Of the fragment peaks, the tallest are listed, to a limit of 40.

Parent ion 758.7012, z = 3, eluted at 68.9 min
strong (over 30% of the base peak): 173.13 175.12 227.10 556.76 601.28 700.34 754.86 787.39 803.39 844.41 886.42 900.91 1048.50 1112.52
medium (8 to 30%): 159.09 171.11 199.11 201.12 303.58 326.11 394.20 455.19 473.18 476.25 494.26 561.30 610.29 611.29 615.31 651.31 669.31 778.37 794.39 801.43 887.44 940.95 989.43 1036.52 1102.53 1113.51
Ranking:
1. DGPNALTPPPTTPEWVKFC[Trioxidation]R, probability 90%
Calculated mass: 2273.0787 Da; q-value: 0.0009
Fragment matches:
m/z 159.09: imm(W)
m/z 171.11: int TP-CO
m/z 175.12: y1+
m/z 199.11: int TP
m/z 227.10: int PE
m/z 326.11: y2+
m/z 455.19: b5+
m/z 473.18: y3+
m/z 494.26: int PPPTT
m/z 556.76: y8++
m/z 601.28: y4+
m/z 651.31: b7-H2O+
m/z 669.31: b7+
m/z 700.34: y5+
m/z 754.86: y12++
m/z 794.39: y13-H2O++
m/z 803.39: y13++
m/z 886.42: y6+
m/z 1112.52: y8+

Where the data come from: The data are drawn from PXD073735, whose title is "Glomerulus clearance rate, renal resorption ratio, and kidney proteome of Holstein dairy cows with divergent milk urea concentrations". The sample material stems from Bos taurus. Recorded for this sample: strain: German Holstein; material: kidney cortex and medulla; medium: total mixed ration, 15% crude protein. The protease here was trypsin. Instrument: Q Exactive HF.